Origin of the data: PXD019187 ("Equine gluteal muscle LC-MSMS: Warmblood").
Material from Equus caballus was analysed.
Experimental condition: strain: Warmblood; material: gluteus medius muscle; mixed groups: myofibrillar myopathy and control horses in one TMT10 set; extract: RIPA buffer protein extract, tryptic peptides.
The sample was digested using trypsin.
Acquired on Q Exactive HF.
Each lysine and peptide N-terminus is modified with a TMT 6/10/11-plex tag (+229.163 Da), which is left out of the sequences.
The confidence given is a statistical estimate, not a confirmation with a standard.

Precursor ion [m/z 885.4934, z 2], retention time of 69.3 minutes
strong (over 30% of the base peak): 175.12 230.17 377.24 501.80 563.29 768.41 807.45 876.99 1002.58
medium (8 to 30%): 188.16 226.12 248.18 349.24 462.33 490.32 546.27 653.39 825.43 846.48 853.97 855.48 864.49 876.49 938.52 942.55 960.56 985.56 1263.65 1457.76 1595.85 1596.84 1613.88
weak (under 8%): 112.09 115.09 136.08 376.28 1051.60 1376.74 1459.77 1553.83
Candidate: FIYDGLIRPQYR (prob. 99%)
Molecular formula: C81[13C]4H129N20[15N]O20; Monoisotopic mass: 1768.9827 Da; Matched intensity: 75%; Bonds covered: 9 of 11; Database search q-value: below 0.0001; From protein: Anion exchange protein (SLC4A1, Q2Z1P9); Order not shown by the fragments: P9-Y11
Ion assignments:
230.17 tag ion
876.99 precursor-NH3 2+
377.24 b1
768.41 b4
501.80 y8 2+
1002.58 y8
563.29 y4
175.12 y1
490.32 b2
349.24 a1
985.56 y8-NH3
876.49 precursor-H2O 2+
938.52 b6
546.27 y4-NH3
226.12 internal PQ
825.43 b5
462.33 a2
653.39 b3
1263.65 y10-NH3
136.08 imm. Y
1376.74 y11-NH3
112.09 imm. R-NH3
1051.60 b7